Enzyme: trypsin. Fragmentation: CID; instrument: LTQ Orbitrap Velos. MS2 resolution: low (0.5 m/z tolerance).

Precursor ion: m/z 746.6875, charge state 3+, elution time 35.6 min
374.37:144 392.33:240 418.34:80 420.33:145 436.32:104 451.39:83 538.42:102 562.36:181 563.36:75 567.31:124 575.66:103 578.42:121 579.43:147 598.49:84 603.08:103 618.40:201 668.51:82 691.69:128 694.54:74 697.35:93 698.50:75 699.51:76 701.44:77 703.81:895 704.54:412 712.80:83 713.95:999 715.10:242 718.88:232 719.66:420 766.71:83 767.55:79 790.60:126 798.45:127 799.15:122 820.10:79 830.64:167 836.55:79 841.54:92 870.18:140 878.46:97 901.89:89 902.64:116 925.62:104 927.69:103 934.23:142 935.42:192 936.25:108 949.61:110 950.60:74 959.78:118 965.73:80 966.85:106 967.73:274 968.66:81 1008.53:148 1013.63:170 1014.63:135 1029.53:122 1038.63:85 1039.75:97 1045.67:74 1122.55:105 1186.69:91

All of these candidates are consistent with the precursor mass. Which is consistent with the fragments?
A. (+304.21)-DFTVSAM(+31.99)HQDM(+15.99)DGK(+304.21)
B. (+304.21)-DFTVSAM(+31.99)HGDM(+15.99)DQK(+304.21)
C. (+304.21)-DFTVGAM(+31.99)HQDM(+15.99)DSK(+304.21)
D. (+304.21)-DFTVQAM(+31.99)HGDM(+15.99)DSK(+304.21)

B = (+304.21)-DFTVSAM(+31.99)HGDM(+15.99)DQK(+304.21).

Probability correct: 0.90
Fragment annotation: a1 (392.33), b1 (420.33), y1 (451.39), y2-17 (562.36), y2-17+i (563.36), b2 (567.31), y2 (579.43), b3 (668.51), y3 (694.54), b10^2 (699.51), b12^2 (830.64), y4 (841.54), b6 (925.62), y6 (1013.63), y6+i (1014.63)